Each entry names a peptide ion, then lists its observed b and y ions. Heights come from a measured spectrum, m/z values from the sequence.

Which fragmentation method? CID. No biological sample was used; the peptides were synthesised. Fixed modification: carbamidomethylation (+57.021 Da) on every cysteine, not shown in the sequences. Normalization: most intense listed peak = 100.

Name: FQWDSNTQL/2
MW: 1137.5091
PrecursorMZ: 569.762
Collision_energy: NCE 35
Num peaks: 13
260.160 30 y2
276.134 32 b2
361.208 80 y3
462.214 56 b3
475.251 53 y4
577.241 20 b4
664.273 50 b5
677.310 32 y6
778.315 100 b6
863.389 18 y7
879.363 59 b7
991.448 18 y8
1007.422 94 b8

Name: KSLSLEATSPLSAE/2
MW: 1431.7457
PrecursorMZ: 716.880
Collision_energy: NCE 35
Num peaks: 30
216.134 1 b2
219.098 3 y2
306.130 7 y3
329.218 1 b3
365.211 1 b7++
416.250 2 b4
419.214 1 y4
459.251 1 b9++
507.777 1 b10++
516.266 56 y5
529.334 15 b5
564.319 6 b11++
603.298 44 y6
607.835 12 b12++
643.354 100 b13++
658.377 24 b6
704.346 12 y7
729.414 17 b7
775.383 21 y8
830.462 47 b8
904.426 11 y9
917.494 58 b9
1014.547 1 b10
1017.510 3 y10
1104.542 4 y11
1127.631 34 b11
1214.663 22 b12
1217.626 1 y12
1285.700 13 b13
1304.658 1 y13

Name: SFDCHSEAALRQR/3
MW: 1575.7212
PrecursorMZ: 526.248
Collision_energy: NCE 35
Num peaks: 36
152.092 1 y2++
175.119 1 y1
230.143 1 y3++
235.108 4 b2
286.685 1 y4++
303.178 1 y2
322.204 1 y5++
324.116 1 b5++
350.135 3 b3
357.722 10 y6++
422.243 2 y7++
432.153 1 b7++
459.279 1 y3
465.759 15 y8++
503.190 1 b9++
510.165 1 b4
534.289 13 y9++
559.732 1 b10++
572.363 1 y4
614.304 18 y10++
637.783 1 b11++
643.400 1 y5
647.224 2 b5
671.818 100 y11++
701.812 1 b12++
714.437 1 y6
734.256 1 b6
745.352 2 y12++
843.480 1 y7
863.299 2 b7
930.512 1 y8
934.336 1 b8
1005.373 1 b9
1067.570 1 y9
1118.457 1 b10
1274.558 1 b11

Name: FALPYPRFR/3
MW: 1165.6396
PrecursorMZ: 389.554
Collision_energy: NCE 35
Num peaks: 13
175.119 61 y1
219.113 22 b2
288.174 2 y4++
322.187 3 y2
332.197 10 b3
418.232 87 y6++
423.237 2 b7++
429.250 1 b4
474.774 100 y7++
496.771 1 b8++
510.293 26 y8++
575.341 1 y4
592.313 1 b5

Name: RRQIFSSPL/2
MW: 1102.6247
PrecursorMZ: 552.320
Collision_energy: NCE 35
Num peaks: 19
229.155 100 y2
277.680 6 b4++
313.210 11 b2
316.187 14 y3
351.214 12 b5++
394.730 35 b6++
403.219 36 y4
438.246 58 b7++
441.268 8 b3
474.269 3 y8++
486.772 67 b8++
554.352 1 b4
663.371 3 y6
701.421 2 b5
788.453 1 b6
791.430 2 y7
875.485 6 b7
947.531 7 y8
972.537 3 b8

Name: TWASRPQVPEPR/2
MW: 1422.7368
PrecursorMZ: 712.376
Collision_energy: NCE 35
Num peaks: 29
272.172 56 y2
288.134 3 b2
350.182 1 b6++
359.171 1 b3
363.201 1 y6++
401.214 1 y3
414.212 1 b7++
446.203 1 b4
489.778 1 y8++
498.267 6 y4
512.272 1 b9++
533.294 1 y9++
568.812 1 y10++
576.793 1 b10++
597.336 2 y5
602.305 10 b5
625.320 1 b11++
661.852 1 y11++
699.357 1 b6
725.394 1 y6
822.447 20 y7
827.416 2 b7
926.484 9 b8
978.548 1 y8
1023.537 1 b9
1065.580 1 y9
1136.617 1 y10
1152.580 100 b10
1249.632 2 b11

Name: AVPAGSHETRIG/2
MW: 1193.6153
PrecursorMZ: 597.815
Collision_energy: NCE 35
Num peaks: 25
171.113 1 b2
268.166 1 b3
310.661 1 b7++
339.203 1 b4
345.224 1 y3
375.182 1 b8++
396.224 1 b5
400.206 1 y7++
446.272 1 y4
464.236 1 y9++
483.256 1 b6
503.757 7 b10++
512.762 100 y10++
560.299 6 b11++
562.296 3 y11++
575.315 2 y5
620.315 1 b7
712.374 2 y6
749.358 1 b8
799.406 1 y7
850.405 1 b9
856.427 2 y8
927.464 1 y9
1006.506 1 b10
1024.517 4 y10

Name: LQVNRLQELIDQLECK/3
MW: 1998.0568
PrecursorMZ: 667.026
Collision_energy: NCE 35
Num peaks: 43
242.150 9 b2
275.139 1 y4++
306.185 1 b5++
307.143 9 y2
339.168 1 y5++
341.218 2 b3
362.727 1 b6++
396.681 1 y6++
426.756 5 b7++
436.186 13 y3
453.223 4 y7++
455.261 1 b4
491.277 15 b8++
509.766 3 y8++
547.819 55 b9++
549.270 12 y4
574.287 4 y9++
604.362 23 b10++
611.362 5 b5
638.316 6 y10++
677.329 8 y5
694.858 1 y11++
724.446 4 b6
725.904 22 b12++
772.909 3 y12++
782.446 32 b13++
792.356 58 y6
829.930 20 y13++
846.968 22 b14++
852.505 6 b7
879.464 100 y14++
905.440 27 y7
926.983 23 b15++
943.494 4 y15++
981.548 6 b8
1018.524 5 y8
1094.632 8 b9
1147.566 6 y9
1207.716 3 b10
1275.625 1 y10
1322.743 1 b11
1388.709 1 y11
1450.801 1 b12

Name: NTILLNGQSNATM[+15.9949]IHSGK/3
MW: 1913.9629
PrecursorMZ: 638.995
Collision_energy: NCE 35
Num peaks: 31
204.134 1 y2
216.098 7 b2
271.158 1 y5++
291.166 2 y3
329.182 6 b3
344.676 1 y6++
395.200 11 y7++
428.225 2 y4
442.266 6 b4
531.256 2 y10++
541.309 3 y5
555.350 4 b5
595.285 5 y11++
623.796 9 y12++
669.393 1 b6
680.817 30 y13++
688.345 1 y6
726.414 2 b7
737.359 43 y14++
789.392 3 y7
793.901 100 y15++
850.443 77 y16++
854.473 1 b8
856.425 2 b16++
860.429 1 y8
900.967 2 y17++
974.472 1 y9
1055.548 1 b10
1061.504 1 y10
1189.563 1 y11
1246.584 1 y12